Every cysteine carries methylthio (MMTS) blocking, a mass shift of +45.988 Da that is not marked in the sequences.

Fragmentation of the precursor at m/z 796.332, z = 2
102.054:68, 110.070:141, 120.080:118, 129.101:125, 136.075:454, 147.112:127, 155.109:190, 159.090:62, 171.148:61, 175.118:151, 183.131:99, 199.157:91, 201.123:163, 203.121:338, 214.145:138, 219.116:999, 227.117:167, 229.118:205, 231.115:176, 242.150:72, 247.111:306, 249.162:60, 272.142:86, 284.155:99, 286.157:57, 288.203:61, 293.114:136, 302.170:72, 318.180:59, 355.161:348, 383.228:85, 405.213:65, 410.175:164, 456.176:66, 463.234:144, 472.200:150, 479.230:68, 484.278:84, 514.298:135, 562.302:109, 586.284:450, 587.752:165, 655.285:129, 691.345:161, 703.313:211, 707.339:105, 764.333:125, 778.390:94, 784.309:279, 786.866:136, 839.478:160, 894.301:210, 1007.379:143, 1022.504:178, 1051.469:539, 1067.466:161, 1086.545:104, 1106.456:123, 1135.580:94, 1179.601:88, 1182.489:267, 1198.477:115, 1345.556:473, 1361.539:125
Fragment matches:
y1 +K	147.112
y4 +NAM	463.234
y5 +V	562.302
y6 +E	691.345
y9 +CNI	1067.466
y10 +D	1182.489
y11 +Y	1345.556
b2 +M(+15.99)V	247.111
b3 +Y	410.175
y1-H2O	129.101
a2	219.116
p-CH4SO^2+	764.333
imm. E	102.054
imm. Y	136.075
Interpretation: M(+15.99)VYDCNIEVNAMK
Confidence in the match: confident, 99%
Modified residues: oxidation on M1 | Elemental formula: C65H106N16O22S4 | Theoretical neutral mass: 1590.6550 Da | Matched intensity: 34% | Protein: Venom allergen/ancylostoma secreted protein-like 3 isoform 1 (G4XWX0) | Species: Heligmosomoides polygyrus | Measured neutral mass: 1590.649 Da | Order not fixed by the main ion series: M1-V2, C5-I7, N10-M12

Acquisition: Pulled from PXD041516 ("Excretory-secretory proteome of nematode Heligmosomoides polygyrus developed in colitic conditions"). Organism(s): Heligmosomoides polygyrus bakeri. The proteins were cleaved with trypsin. Source instrument: LTQ Orbitrap Elite.